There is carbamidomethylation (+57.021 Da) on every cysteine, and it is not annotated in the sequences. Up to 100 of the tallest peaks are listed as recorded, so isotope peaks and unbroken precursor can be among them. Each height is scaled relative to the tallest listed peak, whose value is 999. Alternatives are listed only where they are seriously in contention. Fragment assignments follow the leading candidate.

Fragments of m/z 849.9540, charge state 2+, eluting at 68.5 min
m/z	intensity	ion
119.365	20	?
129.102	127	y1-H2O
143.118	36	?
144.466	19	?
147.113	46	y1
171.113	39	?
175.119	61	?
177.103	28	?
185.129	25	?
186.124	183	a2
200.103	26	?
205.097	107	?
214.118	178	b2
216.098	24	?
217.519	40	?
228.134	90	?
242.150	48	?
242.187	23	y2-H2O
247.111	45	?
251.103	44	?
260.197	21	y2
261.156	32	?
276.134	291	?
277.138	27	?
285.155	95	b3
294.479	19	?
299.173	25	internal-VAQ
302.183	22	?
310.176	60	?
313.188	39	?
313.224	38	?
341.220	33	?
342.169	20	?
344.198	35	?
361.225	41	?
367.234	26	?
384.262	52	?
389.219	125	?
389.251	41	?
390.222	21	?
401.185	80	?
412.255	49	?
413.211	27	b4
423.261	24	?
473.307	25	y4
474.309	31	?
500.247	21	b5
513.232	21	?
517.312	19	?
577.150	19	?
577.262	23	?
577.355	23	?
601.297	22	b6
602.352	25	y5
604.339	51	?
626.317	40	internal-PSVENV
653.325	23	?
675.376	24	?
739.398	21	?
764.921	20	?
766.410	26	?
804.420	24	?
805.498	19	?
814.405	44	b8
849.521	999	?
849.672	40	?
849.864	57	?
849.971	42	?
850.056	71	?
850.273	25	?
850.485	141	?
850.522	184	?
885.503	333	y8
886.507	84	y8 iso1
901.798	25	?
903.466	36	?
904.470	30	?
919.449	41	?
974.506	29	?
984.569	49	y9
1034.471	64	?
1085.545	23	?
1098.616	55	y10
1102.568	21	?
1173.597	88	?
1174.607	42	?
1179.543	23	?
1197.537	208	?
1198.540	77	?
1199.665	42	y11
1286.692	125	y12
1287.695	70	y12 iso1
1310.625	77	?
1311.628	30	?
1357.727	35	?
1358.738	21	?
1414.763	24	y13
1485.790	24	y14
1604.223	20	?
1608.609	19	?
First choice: NVAQSTNVPSVENVIK (confidence 99%)
Elemental formula: C72H123N21O26; Precursor error: -0.8 ppm; Bonds covered: 11 of 15; Protein match: Eukaryotic translation initiation factor 3 subunit A (TIF32, A0A0F7SLV8); Stretches of unproven order: N1-V2, P9-V11, N13-V14

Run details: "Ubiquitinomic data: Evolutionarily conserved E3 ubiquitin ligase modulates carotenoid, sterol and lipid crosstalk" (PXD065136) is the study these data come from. The sample was prepared from Phaffia rhodozyma. The sample: strain: CBS 6938; material: cells; time: 12 h culture; extract: K-ε-GG ubiquitin remnant peptide enrichment. The peptides come from proteins digested with trypsin. Which instrument and fragmentation? Q Exactive HF-X and HCD.